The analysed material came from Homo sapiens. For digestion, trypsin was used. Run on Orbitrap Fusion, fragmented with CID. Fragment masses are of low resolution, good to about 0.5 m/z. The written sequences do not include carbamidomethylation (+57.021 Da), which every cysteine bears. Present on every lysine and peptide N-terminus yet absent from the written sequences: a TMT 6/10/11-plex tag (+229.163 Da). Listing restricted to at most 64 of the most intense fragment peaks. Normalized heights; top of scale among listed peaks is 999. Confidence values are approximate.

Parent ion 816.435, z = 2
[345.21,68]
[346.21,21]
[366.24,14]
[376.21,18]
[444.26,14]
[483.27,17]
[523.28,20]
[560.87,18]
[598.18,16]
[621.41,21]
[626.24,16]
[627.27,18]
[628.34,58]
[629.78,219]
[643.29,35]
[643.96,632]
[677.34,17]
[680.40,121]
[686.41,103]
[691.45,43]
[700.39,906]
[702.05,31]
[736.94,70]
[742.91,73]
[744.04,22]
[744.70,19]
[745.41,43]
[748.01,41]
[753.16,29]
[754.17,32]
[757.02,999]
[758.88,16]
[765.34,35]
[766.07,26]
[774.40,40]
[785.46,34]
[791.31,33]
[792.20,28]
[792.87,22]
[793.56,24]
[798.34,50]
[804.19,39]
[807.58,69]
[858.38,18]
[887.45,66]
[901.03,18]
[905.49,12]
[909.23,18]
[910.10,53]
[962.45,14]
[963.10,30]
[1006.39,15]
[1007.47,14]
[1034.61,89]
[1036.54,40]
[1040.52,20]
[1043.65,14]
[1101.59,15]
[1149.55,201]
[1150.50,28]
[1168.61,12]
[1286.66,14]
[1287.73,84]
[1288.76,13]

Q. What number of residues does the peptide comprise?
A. 12 residues long.

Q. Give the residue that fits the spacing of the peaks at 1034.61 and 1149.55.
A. Between the peaks lies a gap of 114.94, matching aspartate (D), for which the residue mass is 115.03.

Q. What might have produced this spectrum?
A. DPNAFLFDHLLT
Reliability: 0.99
Other possibilities: none found

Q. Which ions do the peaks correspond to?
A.
ion	m/z
b1	345.21
y3	346.21
y4	483.27
b9++	643.96
b10++	700.39
y6	745.41
b11++	757.02
b5	774.40
p-H2O++	807.58
b6	887.45
b7	1034.61
b8	1149.55
b8 isotope	1150.50
b9	1286.66
y11	1287.73
y11 isotope	1288.76

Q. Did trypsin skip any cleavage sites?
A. No missed sites.

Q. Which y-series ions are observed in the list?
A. y3, y4, y6 and y11.